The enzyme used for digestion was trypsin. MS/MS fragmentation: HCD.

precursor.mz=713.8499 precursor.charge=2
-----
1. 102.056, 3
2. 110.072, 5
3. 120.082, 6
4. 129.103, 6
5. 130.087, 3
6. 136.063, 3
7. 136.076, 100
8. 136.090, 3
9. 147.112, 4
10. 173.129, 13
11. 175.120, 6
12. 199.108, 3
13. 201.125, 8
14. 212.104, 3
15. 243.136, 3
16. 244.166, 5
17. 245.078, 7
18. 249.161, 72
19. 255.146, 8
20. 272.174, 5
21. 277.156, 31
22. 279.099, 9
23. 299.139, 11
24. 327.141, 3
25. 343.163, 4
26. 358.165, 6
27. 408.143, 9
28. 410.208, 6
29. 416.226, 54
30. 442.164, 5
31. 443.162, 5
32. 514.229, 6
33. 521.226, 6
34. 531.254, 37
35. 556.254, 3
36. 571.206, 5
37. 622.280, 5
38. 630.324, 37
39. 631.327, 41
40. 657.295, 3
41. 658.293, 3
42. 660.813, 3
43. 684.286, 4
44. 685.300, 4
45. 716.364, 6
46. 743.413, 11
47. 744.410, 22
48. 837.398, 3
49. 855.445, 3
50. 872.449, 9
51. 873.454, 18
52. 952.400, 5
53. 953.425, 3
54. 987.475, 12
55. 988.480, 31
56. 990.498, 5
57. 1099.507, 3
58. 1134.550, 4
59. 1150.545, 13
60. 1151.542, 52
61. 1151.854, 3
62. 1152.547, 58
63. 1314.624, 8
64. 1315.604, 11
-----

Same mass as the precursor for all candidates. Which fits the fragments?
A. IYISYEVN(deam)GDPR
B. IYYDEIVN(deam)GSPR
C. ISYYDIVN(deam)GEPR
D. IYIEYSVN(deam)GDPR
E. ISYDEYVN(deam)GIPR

It is B, IYYDEIVN(deam)GSPR.

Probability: 99%
Peak identities:
| m/z | ion |
|---|---|
| 136.08 | imm. Y |
| 249.16 | a2 |
| 416.23 | y4 |
| 531.25 | y5 |
| 630.32 | y6 |
| 277.16 | b2 |
| 1150.55 | y10 |
| 987.48 | y9 |
| 743.41 | y7 |
| 408.14 | int(YDE) |
| 872.45 | y8 |
| 279.10 | int(YD) |
| 255.15 | y2-NH3 |
| 245.08 | int(DE) |
| 521.23 | int(YDEI) |
| 175.12 | y1 |
| 358.17 | int(DEI) |
| 514.23 | y5-NH3 |
| 442.16 | int(YYD) |
| 272.17 | y2 |
| 571.21 | int(YYDE) |
| 684.29 | b5 |
| 102.06 | imm. E |
| 243.14 | int(EI) |